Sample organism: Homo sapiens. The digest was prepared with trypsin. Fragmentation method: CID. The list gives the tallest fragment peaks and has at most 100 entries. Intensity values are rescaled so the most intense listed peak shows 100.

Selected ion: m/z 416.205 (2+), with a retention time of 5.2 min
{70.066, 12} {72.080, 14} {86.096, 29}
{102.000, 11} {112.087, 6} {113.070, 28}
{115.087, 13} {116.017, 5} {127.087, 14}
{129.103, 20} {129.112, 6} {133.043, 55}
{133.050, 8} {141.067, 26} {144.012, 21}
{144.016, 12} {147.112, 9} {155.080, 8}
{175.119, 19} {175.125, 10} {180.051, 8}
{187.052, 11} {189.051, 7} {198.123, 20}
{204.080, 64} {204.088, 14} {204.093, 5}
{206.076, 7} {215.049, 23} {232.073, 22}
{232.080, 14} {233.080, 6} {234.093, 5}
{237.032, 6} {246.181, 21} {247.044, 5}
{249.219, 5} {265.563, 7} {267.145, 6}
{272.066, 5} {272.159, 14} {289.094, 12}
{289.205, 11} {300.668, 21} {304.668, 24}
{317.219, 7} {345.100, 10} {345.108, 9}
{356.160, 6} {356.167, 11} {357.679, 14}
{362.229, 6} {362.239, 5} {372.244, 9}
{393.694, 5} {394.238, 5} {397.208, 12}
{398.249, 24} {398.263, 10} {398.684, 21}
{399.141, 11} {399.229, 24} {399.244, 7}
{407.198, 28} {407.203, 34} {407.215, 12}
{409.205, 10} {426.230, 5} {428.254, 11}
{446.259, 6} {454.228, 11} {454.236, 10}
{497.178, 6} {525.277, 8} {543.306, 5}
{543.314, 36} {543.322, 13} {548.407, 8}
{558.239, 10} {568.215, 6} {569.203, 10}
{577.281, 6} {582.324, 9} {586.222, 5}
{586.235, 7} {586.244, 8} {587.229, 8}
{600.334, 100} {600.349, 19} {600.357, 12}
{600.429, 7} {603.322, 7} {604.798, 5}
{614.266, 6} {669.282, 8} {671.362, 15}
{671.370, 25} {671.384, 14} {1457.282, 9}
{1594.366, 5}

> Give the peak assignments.
imm(P) 70.066
imm(V) 72.080
y1-H2O 129.103
a1 133.043
y1 147.112
a2 204.080
b2 232.073
y2 246.181
y5++ 272.159
b3 289.094
y6++ 300.668
y3 317.219
int(PEAV) 397.208
precursor-H2O++ 407.198
y4-H2O 428.254
y4 446.259
b5-H2O 497.178
y5 543.314
b6-H2O 568.215
y6-H2O 582.324
b6 586.235
y6 600.334
y7 671.370

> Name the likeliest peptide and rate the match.
C(+57.02)AGPEAVK (prob. 99%)

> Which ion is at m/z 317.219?
It is y3 at m/z 317.219: the last 3 residues (AVK), charge 1+.

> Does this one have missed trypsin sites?
No missed sites.

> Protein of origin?
Leucine-rich alpha-2-glycoprotein (LRG1, P02750), residues 329 to 336.